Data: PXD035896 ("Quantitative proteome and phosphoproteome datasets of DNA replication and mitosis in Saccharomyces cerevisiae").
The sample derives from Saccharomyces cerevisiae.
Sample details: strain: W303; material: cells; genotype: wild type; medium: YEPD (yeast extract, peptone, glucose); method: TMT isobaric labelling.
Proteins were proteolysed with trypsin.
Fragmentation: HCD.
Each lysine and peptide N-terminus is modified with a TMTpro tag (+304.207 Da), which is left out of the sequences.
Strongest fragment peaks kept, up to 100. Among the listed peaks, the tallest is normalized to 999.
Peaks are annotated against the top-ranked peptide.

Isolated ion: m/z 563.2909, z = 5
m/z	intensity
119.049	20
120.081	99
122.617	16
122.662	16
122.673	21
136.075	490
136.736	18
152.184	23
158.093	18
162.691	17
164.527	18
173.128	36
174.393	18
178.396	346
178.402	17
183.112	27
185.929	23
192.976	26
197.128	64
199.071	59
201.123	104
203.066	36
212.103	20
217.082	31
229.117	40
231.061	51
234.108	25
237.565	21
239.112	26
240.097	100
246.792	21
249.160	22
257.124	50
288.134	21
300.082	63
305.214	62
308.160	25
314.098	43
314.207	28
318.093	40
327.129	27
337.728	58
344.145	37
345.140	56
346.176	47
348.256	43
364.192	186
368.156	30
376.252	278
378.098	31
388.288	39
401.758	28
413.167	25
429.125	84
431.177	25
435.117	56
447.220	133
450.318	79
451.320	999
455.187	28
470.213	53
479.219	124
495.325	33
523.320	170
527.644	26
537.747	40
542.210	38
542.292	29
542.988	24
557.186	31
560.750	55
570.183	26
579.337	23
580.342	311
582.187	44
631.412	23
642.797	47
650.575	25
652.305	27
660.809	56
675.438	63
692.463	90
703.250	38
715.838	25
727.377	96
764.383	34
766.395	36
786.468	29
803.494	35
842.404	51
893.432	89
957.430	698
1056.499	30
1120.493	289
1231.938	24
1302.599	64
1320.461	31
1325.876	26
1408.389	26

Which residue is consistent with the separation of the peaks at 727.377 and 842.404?
Delta = 115.027; match: aspartate (D) (residue mass 115.027).

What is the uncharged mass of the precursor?
It is 2811.418 Da, since (m/z − 1.00728) × 5 gives that value.

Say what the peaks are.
{"451.320": "y1", "692.463": "y3", "376.252": "b1", "523.320": "b2", "580.342": "b3", "727.377": "b4", "842.404": "b5", "957.430": "b6", "1120.493": "b7", "675.438": "y3-NH3", "803.494": "y4-NH3", "893.432": "b6-CH4SO", "1056.499": "b7-CH4SO", "1302.599": "b9-H2O", "348.256": "a1", "495.325": "a2", "173.128": "int LS-CO", "183.112": "int LS-H2O", "199.071": "int SE-H2O", "201.123": "int LS", "203.066": "int DS", "217.082": "int SE", "229.117": "int LD", "231.061": "int DD", "257.124": "int QQ", "300.082": "int DDS-H2O", "314.207": "int LSL", "318.093": "int DDS", "327.129": "int SEQ-H2O", "344.145": "int LDD", "345.140": "int SEQ", "378.098": "int M[+15.9949]DD", "431.177": "int LDDS", "435.117": "int GM[+15.9949]DD", "120.081": "imm(F)", "136.075": "imm(Y)", "305.214": "intact tag"}

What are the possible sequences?
AFGM[+15.9949]DDYLSLLDDSEQQIK - confident

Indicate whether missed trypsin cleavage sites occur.
Zero.